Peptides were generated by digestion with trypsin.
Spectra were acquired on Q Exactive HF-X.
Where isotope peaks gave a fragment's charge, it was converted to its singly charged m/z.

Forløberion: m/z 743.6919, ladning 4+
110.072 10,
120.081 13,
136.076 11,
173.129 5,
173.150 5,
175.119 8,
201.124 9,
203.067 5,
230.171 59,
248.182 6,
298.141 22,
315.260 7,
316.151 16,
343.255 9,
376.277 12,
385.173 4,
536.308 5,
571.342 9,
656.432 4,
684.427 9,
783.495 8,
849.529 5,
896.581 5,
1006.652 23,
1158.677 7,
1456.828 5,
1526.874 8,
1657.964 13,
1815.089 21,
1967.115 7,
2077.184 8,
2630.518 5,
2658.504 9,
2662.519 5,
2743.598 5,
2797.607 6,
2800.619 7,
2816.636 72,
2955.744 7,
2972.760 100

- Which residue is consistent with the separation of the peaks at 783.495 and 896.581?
  A residue mass of 113.084, that of leucine or isoleucine (L/I), matches the observed gap of 113.086.

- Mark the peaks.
    376.277 y1
  536.308 y2
  1006.652 y4
  1456.828 y8
  343.255 b1
  571.342 b3
  684.427 b4
  783.495 b5
  896.581 b6
  1158.677 b8
  315.260 a1
  656.432 a4
  120.081 imm F
  136.076 imm Y
  230.171 tag ion

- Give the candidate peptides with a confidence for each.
  * [TMT6plex]-LNNLVLFDK[TMT6plex]ATYDK[TMT6plex]LC[Carbamidomethyl]K[TMT6plex]: 0.99

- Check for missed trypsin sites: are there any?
  Yes: after K9 and K14 (2 in all).

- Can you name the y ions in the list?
  y1, y2, y4 and y8.